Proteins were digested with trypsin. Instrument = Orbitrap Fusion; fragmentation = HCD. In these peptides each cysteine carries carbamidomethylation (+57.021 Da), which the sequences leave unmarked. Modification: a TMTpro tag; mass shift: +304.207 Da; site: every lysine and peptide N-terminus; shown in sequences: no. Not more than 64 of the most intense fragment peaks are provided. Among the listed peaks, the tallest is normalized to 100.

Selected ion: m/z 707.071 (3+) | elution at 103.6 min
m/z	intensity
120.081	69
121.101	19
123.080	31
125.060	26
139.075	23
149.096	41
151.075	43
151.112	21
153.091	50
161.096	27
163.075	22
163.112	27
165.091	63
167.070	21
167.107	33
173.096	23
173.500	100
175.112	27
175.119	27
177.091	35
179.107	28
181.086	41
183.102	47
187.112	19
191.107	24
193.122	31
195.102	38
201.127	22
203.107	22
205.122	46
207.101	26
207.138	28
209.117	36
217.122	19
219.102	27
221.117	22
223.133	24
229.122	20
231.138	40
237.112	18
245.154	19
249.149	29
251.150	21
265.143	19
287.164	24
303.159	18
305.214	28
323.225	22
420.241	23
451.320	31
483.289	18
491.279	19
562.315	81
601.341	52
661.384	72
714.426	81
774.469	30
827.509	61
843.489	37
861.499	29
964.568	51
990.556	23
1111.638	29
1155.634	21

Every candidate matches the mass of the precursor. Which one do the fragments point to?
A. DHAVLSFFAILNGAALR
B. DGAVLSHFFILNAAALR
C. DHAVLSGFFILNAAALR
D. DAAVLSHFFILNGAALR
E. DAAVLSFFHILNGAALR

DAAVLSFFHILNGAALR (E). Totals of matched b and y ions: 5 for A, 2 for B, 2 for C, 10 for D and 13 for E.

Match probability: 99%
Peak labels:
F immonium: 120.08
y1: 175.12
cleaved tag: 305.21
b1: 420.24
b2: 491.28
b3: 562.32
y6: 601.34
b4: 661.38
y7: 714.43
b5: 774.47
y8: 827.51
b6-18: 843.49
b6: 861.50
y9: 964.57
b7-18: 990.56
y10: 1111.64
b8: 1155.63